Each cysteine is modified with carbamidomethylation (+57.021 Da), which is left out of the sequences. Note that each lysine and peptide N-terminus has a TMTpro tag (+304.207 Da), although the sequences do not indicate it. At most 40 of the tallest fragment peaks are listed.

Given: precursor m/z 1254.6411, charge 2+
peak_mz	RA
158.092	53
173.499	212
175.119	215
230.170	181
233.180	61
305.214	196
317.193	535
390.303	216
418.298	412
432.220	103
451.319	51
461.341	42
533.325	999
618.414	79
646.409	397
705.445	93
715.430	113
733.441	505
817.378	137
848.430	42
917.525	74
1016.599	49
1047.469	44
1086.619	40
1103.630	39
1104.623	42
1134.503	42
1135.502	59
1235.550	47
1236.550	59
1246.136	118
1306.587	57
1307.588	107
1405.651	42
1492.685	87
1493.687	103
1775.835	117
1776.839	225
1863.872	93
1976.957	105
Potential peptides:
1. LDLSPSVSVATSTEQQEDAAR: 0.99
Elemental formula: C98[13C]7H175N27[15N]2O41
Monoisotopic mass: 2507.2676 Da
Mass error: +0.0 ppm
From protein: Serine/threonine-protein kinase MRCK beta (Cdc42bpb, Q7TT49)
Species: Rattus norvegicus
Measured neutral mass: 2507.268 Da
Peak assignments:
y1-NH3 158.09
y1 175.12
tag ion 305.21
y3 317.19
a1 390.30
b1 418.30
y4 432.22
b2 533.33
a3 618.41
b3 646.41
a4 705.45
b4-H2O 715.43
b4 733.44
y7 817.38
b6 917.53
b7 1016.60
y9 1047.47
b8 1103.63
y10 1134.50
y10 iso1 1135.50
y11 1235.55
y11 iso1 1236.55
precursor-NH3^2 1246.14
y12 1306.59
y13 1405.65
y14 1492.69
y14 iso1 1493.69
y17 1775.84
y17 iso1 1776.84

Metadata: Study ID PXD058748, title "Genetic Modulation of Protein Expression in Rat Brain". Sample organism: Rattus norvegicus. Recorded for this sample: material: whole brain. The digest was prepared with trypsin. Measured on Orbitrap Fusion (HCD).